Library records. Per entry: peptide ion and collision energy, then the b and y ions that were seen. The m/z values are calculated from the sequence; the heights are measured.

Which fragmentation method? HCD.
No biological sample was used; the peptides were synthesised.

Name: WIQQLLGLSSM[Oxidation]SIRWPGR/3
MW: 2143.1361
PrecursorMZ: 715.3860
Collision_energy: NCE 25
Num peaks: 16
175.119 5 y1
300.171 21 b2
428.229 13 b3
436.248 3 y7^2
556.288 8 b4
596.798 21 y10^2
653.340 12 y11^2
669.372 11 b5
681.851 69 y12^2
738.393 69 y13^2
782.456 8 b6
794.935 32 y14^2
839.477 3 b7
858.964 65 y15^2
922.994 100 y16^2
979.536 13 y17^2

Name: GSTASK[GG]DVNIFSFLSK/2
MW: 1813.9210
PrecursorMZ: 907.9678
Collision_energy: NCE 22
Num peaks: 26
147.113 18 y1
234.145 57 y2
317.146 13 b4
347.229 33 y3
494.297 27 y4
581.329 60 y5
646.315 64 b6
706.383 17 y11^2
728.398 86 y6
749.899 89 y12^2
761.342 35 b7
785.417 58 y13^2
835.941 71 y14^2
841.482 28 y7
860.411 55 b8
879.457 44 y15^2
955.525 71 y8
974.454 14 b9
1054.593 38 y9
1087.538 55 b10
1169.620 100 y10
1234.606 34 b11
1411.758 27 y11
1468.707 24 b13
1498.790 25 y12
1581.791 18 b14

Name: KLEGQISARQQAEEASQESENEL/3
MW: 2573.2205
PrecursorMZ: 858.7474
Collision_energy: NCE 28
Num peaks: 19
132.102 9 y1
261.145 7 y2
371.229 10 b3
375.187 19 y3
556.309 10 b5
591.262 7 y5
620.344 14 b11^2
655.862 18 b12^2
669.393 8 b6
720.384 42 b13^2
784.905 59 b14^2
820.424 100 b15^2
827.462 18 b8
863.940 60 b16^2
927.969 70 b17^2
992.490 95 b18^2
1036.006 38 b19^2
1100.527 50 b20^2
1157.549 26 b21^2